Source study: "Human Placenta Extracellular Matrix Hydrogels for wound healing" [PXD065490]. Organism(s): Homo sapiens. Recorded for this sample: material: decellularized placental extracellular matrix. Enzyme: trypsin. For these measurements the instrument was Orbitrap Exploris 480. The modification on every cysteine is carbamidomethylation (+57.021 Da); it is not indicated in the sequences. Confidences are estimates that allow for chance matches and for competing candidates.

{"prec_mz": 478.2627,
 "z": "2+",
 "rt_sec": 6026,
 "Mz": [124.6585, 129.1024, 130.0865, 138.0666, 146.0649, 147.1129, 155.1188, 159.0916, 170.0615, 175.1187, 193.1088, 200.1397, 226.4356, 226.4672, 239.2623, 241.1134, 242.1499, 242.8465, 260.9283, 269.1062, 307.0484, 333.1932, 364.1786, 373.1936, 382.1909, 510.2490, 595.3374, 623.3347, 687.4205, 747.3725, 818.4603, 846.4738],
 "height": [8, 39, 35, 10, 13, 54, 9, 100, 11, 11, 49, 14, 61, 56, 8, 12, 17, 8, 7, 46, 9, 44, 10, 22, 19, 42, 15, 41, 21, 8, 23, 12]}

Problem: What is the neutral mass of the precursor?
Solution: Using (m/z − 1.00728) × 2, the mass is 954.511 Da.

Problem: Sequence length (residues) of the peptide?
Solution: 7 residues long.

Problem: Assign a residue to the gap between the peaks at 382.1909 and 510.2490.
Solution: The gap amounts to 128.0581; the matching residue is glutamine (Q) at residue mass 128.0586.

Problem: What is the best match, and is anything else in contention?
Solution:
  HMLQIWK [secure]

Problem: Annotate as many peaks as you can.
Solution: 159.0916: imm(W); 147.1129: y1; 269.1062: b2; 333.1932: y2; 510.2490: b4; 623.3347: b5; 129.1024: y1-H2O; 130.0865: y1-NH3; 818.4603: y6; 373.1936: int MLQ; 687.4205: y5; 382.1909: b3; 242.1499: int LQ; 595.3374: a5; 241.1134: a2; 364.1786: b3-H2O